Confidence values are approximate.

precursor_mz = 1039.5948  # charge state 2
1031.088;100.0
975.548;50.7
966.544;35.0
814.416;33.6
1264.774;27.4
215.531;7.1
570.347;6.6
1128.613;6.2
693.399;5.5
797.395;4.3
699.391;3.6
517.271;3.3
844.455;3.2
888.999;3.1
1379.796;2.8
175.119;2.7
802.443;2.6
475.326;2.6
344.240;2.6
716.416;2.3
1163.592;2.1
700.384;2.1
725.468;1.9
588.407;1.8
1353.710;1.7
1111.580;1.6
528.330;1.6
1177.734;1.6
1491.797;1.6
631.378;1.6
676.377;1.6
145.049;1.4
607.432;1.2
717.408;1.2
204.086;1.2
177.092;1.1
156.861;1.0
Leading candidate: RAVSREDSVKPGAHLTVKK 0.99
Mods: none
Molecular formula: C89H156N30O27
Calculated monoisotopic mass: 2077.1756 Da
Bonds covered: 9 of 18
Observed mass: 2077.175 Da
Order taken from the database: R1-R5, V9-K10, P11-A13, T16-K18
Ion assignments:
475.326 → y4
588.407 → y5 +L
725.468 → y6 +H
1177.734 → y11
1264.774 → y12 +S
1379.796 → y13 +D
570.347 → b5
699.391 → b6 +E
814.416 → b7 +D
1128.613 → b10 +SVK
1353.710 → b13 +PGA
802.443 → b15(2+) +HL
966.544 → b18(2+) +TVK
797.395 → b7-NH3
1111.580 → b10-NH3
844.455 → b16-NH3(2+)
1031.088 → prec-NH3(2+)

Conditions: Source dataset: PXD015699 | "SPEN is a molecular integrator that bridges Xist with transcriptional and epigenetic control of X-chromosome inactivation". Organism(s): Mus musculus. Digestion protease: trypsin. Fragmentation was carried out by HCD, with Q Exactive HF-X as the instrument.